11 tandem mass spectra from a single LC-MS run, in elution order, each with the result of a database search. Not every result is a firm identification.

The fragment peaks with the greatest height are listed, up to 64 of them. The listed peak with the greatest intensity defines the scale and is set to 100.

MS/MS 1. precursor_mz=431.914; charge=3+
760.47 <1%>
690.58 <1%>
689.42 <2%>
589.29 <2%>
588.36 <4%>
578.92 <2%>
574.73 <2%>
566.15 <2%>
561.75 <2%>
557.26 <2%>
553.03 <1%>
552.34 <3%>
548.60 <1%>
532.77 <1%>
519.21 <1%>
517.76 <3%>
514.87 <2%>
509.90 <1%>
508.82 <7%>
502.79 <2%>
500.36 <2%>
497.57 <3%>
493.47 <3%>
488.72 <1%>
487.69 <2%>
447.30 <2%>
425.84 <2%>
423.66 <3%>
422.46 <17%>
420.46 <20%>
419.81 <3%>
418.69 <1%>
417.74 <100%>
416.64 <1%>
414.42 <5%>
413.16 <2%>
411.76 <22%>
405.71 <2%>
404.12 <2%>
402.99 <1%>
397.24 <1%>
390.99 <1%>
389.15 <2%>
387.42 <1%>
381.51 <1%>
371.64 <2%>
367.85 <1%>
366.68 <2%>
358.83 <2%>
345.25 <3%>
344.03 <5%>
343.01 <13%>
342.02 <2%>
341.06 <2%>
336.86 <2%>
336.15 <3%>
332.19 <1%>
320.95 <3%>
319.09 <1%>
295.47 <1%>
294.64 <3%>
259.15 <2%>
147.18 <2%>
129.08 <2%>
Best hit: HKPK(carb)ATAEQLK
Posterior probability: 0.15
Runners-up: HK(carb)PKATAEQLK - 0.10; (carb)-HKPKATAEQLK - 0.10; something else - 0.65
Peak annotations under the best match: {"508.82": "b9-18^2+", "514.87": "y9^2+", "517.76": "b9^2+", "578.92": "y10^2+", "588.36": "y5", "589.29": "y5 13C", "689.42": "y6", "690.58": "y6 13C"}

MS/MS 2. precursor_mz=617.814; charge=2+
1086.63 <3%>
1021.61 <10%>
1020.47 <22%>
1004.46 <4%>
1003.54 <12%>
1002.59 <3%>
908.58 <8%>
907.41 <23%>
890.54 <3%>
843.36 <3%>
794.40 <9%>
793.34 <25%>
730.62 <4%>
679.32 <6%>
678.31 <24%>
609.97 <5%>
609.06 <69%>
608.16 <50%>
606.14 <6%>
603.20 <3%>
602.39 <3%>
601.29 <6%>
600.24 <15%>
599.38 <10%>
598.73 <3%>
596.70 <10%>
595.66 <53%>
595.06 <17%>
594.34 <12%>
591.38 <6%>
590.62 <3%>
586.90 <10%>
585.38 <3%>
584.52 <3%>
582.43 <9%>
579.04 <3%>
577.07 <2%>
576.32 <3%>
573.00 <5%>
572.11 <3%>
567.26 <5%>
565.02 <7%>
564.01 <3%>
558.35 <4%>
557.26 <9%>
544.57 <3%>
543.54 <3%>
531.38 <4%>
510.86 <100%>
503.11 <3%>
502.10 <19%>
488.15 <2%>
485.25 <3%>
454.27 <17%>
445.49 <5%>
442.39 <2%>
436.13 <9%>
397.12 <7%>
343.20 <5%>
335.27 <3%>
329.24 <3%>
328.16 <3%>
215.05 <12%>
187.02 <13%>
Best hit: TILNNGK(cm)TC(cam)R
Posterior probability: 0.70
Runners-up: something else - 0.30
Peak annotations: {"187.02": "a2", "215.05": "b2", "328.16": "b3", "335.27": "y2", "397.12": "y6^2+", "436.13": "y3", "442.39": "b4", "454.27": "y7^2+", "510.86": "y8^2+", "567.26": "y9^2+", "609.06": "prec-18^2+", "793.34": "y6", "794.40": "y6 13C", "907.41": "y7", "908.58": "y7 13C", "1020.47": "y8", "1021.61": "y8 13C"}

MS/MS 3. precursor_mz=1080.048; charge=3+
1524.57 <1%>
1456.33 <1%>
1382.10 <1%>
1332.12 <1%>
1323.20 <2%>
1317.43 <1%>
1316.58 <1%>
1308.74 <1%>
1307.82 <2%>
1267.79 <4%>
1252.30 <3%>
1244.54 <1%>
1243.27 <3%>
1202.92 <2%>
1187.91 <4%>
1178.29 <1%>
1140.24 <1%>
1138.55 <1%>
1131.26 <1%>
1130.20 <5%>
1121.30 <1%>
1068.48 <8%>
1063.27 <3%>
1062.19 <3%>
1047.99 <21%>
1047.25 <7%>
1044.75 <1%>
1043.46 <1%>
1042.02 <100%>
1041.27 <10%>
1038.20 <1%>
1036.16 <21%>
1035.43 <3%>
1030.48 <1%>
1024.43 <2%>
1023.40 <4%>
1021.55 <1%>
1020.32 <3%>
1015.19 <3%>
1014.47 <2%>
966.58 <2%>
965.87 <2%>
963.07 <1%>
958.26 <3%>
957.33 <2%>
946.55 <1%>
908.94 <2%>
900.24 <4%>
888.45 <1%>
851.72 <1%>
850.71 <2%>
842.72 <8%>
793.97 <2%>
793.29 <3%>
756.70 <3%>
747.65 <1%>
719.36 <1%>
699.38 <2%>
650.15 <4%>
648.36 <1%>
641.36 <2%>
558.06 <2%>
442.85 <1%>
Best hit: QGYEEEEDDDDDDGDDDS(ph)TEHVHQAHR
Posterior probability: 0.70
Runners-up: QGYEEEEDDDDDDGDDDST(ph)EHVHQAHR - 0.25
Peak annotations under the best match: {"641.36": "y10^2+", "650.15": "y11-98^2+", "793.29": "y14-98^2+", "842.72": "y14^2+", "850.71": "y15-98^2+", "900.24": "y15^2+", "957.33": "y16^2+", "965.87": "y17-98^2+", "1015.19": "y17^2+", "1023.40": "y18-98^2+", "1130.20": "y19^2+", "1252.30": "y21^2+", "1267.79": "y22-98^2+"}

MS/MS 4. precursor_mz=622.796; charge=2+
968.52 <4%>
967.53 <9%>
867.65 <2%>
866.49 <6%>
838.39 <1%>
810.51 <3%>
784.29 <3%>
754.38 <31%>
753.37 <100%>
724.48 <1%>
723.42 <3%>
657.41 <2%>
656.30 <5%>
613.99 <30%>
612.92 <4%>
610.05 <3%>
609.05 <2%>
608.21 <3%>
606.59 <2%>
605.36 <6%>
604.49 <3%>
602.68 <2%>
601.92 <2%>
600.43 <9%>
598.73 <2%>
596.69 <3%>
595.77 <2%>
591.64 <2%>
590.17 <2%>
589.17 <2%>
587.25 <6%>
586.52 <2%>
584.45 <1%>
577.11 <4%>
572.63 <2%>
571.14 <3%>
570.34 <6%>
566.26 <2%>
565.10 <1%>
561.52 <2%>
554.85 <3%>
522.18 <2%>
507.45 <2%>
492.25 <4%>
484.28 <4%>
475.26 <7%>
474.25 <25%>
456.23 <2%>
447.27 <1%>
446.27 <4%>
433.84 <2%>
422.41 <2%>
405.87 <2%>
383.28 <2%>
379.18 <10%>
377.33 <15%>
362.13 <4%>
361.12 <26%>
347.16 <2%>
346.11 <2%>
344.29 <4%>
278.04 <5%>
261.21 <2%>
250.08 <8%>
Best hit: (cam)-GYTLPPHC(cam)SR
Posterior probability: 0.80
Runners-up: something else - 0.20
Peak annotations: {"250.08": "a2", "278.04": "b2", "361.12": "b3-18", "377.33": "y6^2+", "379.18": "b3", "474.25": "b4-18", "475.26": "b4-18 13C", "484.28": "y8^2+", "492.25": "b4", "589.17": "b5", "613.99": "prec-18^2+", "656.30": "y5", "657.41": "y5 13C", "753.37": "y6", "754.38": "y6 13C", "866.49": "y7", "867.65": "y7 13C", "967.53": "y8", "968.52": "y8 13C"}

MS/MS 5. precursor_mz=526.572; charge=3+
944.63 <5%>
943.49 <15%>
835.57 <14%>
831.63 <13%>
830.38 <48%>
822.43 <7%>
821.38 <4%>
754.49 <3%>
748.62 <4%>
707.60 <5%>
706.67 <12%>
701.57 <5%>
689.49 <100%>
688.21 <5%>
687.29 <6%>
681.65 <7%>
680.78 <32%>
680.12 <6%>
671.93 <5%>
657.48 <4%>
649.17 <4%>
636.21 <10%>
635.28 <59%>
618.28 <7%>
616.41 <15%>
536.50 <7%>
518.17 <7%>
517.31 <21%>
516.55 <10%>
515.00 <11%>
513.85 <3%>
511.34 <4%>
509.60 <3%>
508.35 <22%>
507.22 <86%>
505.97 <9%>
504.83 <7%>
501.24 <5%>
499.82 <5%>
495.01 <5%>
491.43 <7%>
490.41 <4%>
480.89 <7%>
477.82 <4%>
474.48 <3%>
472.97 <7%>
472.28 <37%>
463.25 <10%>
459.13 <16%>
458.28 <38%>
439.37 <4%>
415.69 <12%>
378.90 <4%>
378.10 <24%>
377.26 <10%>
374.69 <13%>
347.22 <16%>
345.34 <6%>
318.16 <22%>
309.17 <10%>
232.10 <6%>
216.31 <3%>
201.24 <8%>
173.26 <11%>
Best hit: TVYHAEEIQC(cam)N(deam)GR
Posterior probability: 0.90
Peak annotations: {"201.24": "b2", "232.10": "y2", "318.16": "y5^2+", "347.22": "y3", "374.69": "y6^2+", "415.69": "b7^2+", "439.37": "y7^2+", "463.25": "b8-18^2+", "472.28": "b8^2+", "501.24": "b4", "507.22": "y4", "508.35": "y4 13C", "536.50": "b9^2+", "616.41": "b10^2+", "618.28": "y5-17", "635.28": "y5", "636.21": "y5 13C", "689.49": "y11^2+", "830.38": "b7", "943.49": "b8", "944.63": "b8 13C"}

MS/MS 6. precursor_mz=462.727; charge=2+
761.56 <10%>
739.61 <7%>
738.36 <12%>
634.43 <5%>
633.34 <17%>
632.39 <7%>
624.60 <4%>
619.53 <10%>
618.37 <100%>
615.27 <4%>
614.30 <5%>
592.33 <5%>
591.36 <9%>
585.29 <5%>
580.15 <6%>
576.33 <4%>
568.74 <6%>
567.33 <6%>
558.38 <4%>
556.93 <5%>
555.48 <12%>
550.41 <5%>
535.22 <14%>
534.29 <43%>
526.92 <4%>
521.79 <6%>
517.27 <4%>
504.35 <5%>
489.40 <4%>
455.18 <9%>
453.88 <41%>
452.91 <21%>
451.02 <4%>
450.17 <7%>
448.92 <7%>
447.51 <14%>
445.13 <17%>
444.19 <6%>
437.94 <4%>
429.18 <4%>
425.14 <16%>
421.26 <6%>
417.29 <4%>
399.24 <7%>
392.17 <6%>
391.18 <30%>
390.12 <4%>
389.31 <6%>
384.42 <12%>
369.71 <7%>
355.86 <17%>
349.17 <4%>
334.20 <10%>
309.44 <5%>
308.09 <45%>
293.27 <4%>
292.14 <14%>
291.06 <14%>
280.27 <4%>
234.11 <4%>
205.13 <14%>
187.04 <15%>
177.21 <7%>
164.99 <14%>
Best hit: YKELGFQ(-nh3)G
Posterior probability: 0.75
Runners-up: something else - 0.25
Peak annotations: {"187.04": "y2", "292.14": "b2", "334.20": "y3", "391.18": "y4", "392.17": "y4 13C", "421.26": "b3", "453.88": "prec-18^2+", "504.35": "y5", "517.27": "b4-17", "534.29": "b4", "535.22": "b4 13C", "591.36": "b5", "633.34": "y6", "634.43": "y6 13C", "738.36": "b6"}

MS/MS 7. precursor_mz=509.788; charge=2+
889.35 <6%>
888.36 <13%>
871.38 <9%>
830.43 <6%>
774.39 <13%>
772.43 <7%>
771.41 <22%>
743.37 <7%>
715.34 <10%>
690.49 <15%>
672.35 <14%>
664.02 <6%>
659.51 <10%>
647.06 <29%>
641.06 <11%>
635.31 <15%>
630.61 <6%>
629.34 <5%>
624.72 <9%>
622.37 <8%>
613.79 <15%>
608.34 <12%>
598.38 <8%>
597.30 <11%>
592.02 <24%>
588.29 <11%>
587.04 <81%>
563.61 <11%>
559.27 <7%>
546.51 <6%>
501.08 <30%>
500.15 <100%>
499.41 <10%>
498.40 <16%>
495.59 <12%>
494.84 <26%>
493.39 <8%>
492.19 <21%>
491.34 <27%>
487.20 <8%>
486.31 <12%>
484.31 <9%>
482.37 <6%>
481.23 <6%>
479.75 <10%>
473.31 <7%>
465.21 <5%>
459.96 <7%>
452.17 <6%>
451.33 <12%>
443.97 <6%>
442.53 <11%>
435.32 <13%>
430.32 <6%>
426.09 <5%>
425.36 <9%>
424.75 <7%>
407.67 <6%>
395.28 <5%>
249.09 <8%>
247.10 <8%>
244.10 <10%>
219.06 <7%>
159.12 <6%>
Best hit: FVVELADPK via the M+1 peak
Posterior probability: 0.75
Runners-up: something else - 0.25
Peak annotations: {"219.06": "a2", "244.10": "y2", "247.10": "b2", "430.32": "y4", "500.15": "prec-18^2+", "659.51": "b6", "672.35": "y6", "771.41": "y7", "772.43": "y7 13C", "774.39": "b7", "871.38": "b8"}

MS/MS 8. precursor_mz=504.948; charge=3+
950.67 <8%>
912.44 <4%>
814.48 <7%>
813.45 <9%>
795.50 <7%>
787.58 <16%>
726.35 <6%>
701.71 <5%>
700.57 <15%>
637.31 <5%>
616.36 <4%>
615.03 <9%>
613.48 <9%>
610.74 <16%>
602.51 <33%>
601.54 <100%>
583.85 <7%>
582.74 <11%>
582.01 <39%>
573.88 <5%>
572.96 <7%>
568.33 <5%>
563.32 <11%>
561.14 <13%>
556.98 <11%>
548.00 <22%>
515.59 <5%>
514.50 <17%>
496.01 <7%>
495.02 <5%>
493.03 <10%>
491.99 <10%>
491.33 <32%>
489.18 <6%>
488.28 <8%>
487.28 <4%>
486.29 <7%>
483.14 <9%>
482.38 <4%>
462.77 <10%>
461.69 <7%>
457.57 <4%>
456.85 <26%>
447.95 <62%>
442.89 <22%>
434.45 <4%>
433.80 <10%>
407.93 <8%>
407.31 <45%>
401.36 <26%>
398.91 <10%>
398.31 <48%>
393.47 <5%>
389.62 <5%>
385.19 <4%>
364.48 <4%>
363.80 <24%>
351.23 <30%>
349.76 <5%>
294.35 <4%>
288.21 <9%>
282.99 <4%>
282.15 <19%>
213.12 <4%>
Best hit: RH(cam)PDYSVSLLLR
Posterior probability: 0.35
Runners-up: (cam)-RHPDYSVSLLLR - 0.30; something else - 0.35
Peak annotations under the best match: {"282.15": "b4^2+", "288.21": "y2", "351.23": "b2", "363.80": "b5^2+", "398.31": "b6-18^2+", "401.36": "y3", "407.31": "b6^2+", "447.95": "b7-18^2+", "456.85": "b7^2+", "491.33": "b8-18^2+", "514.50": "y4", "515.59": "y4 13C", "548.00": "b9-18^2+", "556.98": "b9^2+", "563.32": "b4", "582.01": "y10^2+", "601.54": "y5", "602.51": "y5 13C", "613.48": "b10^2+", "700.57": "y6", "701.71": "y6 13C", "726.35": "b5", "787.58": "y7", "813.45": "b6", "912.44": "b7", "950.67": "y8"}

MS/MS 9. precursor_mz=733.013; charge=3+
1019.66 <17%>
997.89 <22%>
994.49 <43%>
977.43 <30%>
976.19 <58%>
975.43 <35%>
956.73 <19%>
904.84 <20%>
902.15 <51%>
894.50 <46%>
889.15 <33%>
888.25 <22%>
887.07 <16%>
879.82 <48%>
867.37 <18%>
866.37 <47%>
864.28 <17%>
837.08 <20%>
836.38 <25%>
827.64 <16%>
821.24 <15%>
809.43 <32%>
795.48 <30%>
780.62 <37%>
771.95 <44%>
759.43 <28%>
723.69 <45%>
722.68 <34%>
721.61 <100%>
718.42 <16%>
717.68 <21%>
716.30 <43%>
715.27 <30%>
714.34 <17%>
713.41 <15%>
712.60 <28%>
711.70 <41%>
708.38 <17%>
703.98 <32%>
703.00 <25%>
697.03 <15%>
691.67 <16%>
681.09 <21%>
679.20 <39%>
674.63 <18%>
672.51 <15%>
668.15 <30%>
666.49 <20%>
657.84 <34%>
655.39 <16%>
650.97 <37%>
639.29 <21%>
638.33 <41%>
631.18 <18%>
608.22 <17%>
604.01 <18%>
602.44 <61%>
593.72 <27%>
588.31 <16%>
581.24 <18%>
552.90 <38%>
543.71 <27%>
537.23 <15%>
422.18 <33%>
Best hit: not identified

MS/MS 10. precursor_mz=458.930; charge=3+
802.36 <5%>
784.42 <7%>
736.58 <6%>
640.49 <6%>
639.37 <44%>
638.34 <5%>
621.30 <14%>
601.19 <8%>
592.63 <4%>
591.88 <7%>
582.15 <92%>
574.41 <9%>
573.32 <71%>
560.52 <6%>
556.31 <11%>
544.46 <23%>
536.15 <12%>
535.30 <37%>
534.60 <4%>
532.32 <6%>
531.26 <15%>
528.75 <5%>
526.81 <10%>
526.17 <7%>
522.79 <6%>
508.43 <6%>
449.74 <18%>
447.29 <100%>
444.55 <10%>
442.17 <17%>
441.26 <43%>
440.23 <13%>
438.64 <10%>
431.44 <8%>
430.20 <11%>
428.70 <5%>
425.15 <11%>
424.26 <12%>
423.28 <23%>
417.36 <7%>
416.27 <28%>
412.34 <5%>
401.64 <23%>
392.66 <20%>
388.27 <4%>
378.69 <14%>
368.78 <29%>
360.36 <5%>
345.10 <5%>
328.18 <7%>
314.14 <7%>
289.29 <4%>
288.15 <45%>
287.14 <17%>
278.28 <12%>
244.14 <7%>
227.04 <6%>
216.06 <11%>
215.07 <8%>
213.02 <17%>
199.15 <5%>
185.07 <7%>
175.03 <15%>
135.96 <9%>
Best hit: VLTPDLYNK(carb)LR
Posterior probability: 0.90
Peak annotations: {"135.96": "imm Y", "175.03": "y1", "185.07": "a2", "213.02": "b2", "287.14": "y4^2+", "288.15": "y2", "314.14": "b3", "368.78": "y5^2+", "392.66": "b7-18^2+", "401.64": "b7^2+", "441.26": "y3-18", "442.17": "y3-18 13C", "449.74": "b8-18^2+", "526.17": "b5", "531.26": "y8^2+", "535.30": "b9-18^2+", "544.46": "b9^2+", "556.31": "y4-17", "573.32": "y4", "574.41": "y4 13C", "582.15": "y9^2+", "621.30": "b6-18", "638.34": "y10^2+", "639.37": "b6", "640.49": "b6 13C", "784.42": "b7-18", "802.36": "b7"}

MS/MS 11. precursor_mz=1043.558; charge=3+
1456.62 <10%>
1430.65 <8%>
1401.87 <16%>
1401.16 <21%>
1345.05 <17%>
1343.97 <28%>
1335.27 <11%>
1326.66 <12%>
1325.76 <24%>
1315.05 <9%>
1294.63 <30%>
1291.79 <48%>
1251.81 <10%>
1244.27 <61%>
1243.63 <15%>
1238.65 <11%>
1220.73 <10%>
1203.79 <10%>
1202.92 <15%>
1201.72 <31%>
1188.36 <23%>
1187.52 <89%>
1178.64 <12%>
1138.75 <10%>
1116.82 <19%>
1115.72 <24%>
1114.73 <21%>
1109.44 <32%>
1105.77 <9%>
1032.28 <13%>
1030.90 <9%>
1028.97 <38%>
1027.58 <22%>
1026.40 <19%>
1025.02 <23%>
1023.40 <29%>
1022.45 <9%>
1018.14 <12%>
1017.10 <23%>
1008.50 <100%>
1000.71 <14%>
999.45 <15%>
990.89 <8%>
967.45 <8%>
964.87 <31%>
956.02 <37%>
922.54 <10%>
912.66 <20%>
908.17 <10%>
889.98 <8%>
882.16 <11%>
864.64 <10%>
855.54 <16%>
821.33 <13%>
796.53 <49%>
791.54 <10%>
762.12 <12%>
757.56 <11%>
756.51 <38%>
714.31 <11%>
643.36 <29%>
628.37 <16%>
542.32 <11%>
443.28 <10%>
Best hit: (cam)-KYRIPADVDPLTITSSLSSDGVLTVNGPR
Posterior probability: 0.30
Runners-up: K(cam)YRIPADVDPLTITSSLSSDGVLTVNGPR - 0.20; KYRIPAD(cam)VDPLTITSSLSSDGVLTVNGPR - 0.15; KYRIPADVD(cam)PLTITSSLSSDGVLTVNGPR - 0.10; something else - 0.25
Peak annotations under the best match: {"443.28": "y4", "542.32": "y5", "643.36": "y6", "756.51": "y7", "757.56": "y7 13C", "821.33": "b14^2+", "855.54": "y8", "864.64": "b15^2+", "908.17": "b16^2+", "912.66": "y9", "964.87": "b17^2+", "1000.71": "b8", "1008.50": "b18^2+", "1027.58": "y10", "1109.44": "b20^2+", "1114.73": "y11 or y22^2+", "1115.72": "b9", "1116.82": "b9 13C", "1187.52": "b22^2+", "1201.72": "y12", "1202.92": "y12 13C", "1243.63": "b23^2+", "1325.76": "b11", "1326.66": "b11 13C", "1343.97": "b25^2+", "1401.16": "b26^2+", "1401.87": "y14"}

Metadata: Origin (species): Mus musculus. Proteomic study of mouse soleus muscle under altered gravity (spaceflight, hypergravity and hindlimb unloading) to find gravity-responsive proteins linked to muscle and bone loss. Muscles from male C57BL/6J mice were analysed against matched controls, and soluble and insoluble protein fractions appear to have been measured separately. Soleus muscle proteins, apparently split into soluble and insoluble fractions, tryptic digestion, LC-MS/MS data-dependent acquisition on LTQ Orbitrap Elite; Mascot search against UniProt, 1% FDR; label-free quantification in Progenesis. Sample conditions: strain: C57BL/6J; material: soleus muscle; treatment: hypergravity. The protein sample was treated with trypsin for digestion. The experiment used LTQ Orbitrap Elite as its mass spectrometer. Fragments were measured at unit resolution, so match them within 0.5 m/z.